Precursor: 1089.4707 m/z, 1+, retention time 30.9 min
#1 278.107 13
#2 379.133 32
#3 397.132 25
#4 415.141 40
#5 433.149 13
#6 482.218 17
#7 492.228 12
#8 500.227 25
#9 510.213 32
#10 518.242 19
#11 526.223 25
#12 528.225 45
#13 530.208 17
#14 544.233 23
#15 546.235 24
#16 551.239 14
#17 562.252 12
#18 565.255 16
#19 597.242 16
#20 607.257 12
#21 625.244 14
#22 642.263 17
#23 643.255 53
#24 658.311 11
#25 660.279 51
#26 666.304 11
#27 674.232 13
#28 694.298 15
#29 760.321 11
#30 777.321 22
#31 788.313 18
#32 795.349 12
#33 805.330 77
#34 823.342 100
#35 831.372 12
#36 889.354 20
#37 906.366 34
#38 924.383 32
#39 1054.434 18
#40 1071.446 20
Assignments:
ion	m/z
y4	544.233
y7	831.372
b4	433.149
b5	546.235
b6	660.279
b7	823.342
b8	924.383
y4-18	526.223
b4-18	415.141
b5-18	528.225
b6-18	642.263
b6-17	643.255
b7-18	805.330
b8-18	906.366
a5	518.242
a7	795.349
precursor-18	1071.446
internal-NY	278.107
Sequence: EESSINYTF
Posterior probability: 99%
PTMs: none
Elemental formula: C48H68N10O19
Calculated mass: 1088.4662 Da
Error: -2.6 ppm
Backbone bonds with an ion: 6 of 8
Observed mass: 1088.463 Da

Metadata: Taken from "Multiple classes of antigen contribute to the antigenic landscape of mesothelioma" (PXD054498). Sample species: Homo sapiens. The sample: material: pleural effusion cells; clinical group: epithelioid malignant pleural mesothelioma; extract: HLA class I peptides (W6/32 immunoprecipitation). No digest: the peptides were measured without adding a protease. The instrument used was Bruker Daltonics timsTOF series.